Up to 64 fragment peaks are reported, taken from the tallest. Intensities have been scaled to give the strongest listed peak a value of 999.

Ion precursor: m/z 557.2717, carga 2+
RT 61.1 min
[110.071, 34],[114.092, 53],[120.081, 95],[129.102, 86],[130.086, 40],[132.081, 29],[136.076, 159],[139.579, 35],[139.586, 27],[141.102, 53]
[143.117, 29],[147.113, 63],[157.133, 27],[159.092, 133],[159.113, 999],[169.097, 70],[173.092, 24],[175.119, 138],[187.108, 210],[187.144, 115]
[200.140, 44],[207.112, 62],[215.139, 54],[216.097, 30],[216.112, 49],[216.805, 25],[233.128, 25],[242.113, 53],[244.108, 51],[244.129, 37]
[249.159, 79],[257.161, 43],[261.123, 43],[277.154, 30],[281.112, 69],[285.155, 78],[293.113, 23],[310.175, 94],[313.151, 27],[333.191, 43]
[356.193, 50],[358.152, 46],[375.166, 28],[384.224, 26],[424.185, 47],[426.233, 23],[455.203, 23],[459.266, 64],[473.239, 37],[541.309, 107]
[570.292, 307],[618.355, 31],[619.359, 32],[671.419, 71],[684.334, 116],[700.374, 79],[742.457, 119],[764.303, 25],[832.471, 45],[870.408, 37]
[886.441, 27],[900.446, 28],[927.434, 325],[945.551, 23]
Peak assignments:
y1 +K 147.11
y2 +Y 310.18
y3 +Y 473.24
y4 +P 570.29
y5 +N 684.33
y6 +W 870.41
y7 +G 927.43
b2 +SV 187.11
b3 +G 244.13
y1-H2O 129.10
y1-NH3 130.09
b2-H2O 169.10
a2 159.11
internal-GW-CO 216.11
internal-PY-CO 233.13
internal-GW 244.11
internal-PY 261.12
internal-GWN 358.15
internal-NPY 375.17
internal-PYY 424.19
internal-GWNP 455.20
immonium Y 136.08
immonium W 159.09
ID: SVGWNPYYK
Conf.: firm, 99%
Modifications: none | Formula: C54H72N12O14 | Precursor mass error: -0.2 ppm | Protein's organism: Phaffia rhodozyma | Specificity: one end was not made by the enzyme

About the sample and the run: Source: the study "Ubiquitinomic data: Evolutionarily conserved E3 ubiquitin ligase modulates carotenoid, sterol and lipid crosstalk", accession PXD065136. Sample species: Phaffia rhodozyma. Recorded for this sample: strain: CBS 6938; material: cells; time: 12 h culture; extract: K-ε-GG ubiquitin remnant peptide enrichment. Proteolysis: trypsin. How were the spectra acquired? On Q Exactive HF-X, using HCD.